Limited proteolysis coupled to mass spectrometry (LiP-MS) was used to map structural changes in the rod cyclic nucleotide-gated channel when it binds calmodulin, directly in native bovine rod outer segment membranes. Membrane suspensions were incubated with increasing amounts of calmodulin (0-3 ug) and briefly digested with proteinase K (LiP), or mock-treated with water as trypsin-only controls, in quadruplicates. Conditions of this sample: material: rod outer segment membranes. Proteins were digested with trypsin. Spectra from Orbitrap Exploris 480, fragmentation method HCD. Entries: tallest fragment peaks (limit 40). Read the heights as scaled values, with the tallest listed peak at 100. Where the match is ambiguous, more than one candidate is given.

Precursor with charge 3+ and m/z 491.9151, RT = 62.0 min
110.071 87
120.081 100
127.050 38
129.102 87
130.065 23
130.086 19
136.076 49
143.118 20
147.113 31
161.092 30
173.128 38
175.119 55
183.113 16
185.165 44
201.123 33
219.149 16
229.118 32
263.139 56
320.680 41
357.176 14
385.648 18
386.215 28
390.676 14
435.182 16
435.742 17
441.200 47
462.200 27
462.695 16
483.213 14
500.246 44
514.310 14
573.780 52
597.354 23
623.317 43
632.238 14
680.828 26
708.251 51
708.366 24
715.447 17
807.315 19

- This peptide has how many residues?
  It has 12 residues.

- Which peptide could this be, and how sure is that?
  LDVFTEEPPRDR [firm]

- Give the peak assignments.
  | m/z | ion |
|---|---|
| 120.081 | F immonium |
| 175.119 | y1 |
| 573.780 | y9²⁺ |
| 500.246 | y8²⁺ |
| 623.317 | y10²⁺ |
| 320.680 | y5²⁺ |
| 201.123 | a2 |
| 229.118 | b2 |
| 680.828 | y11²⁺ |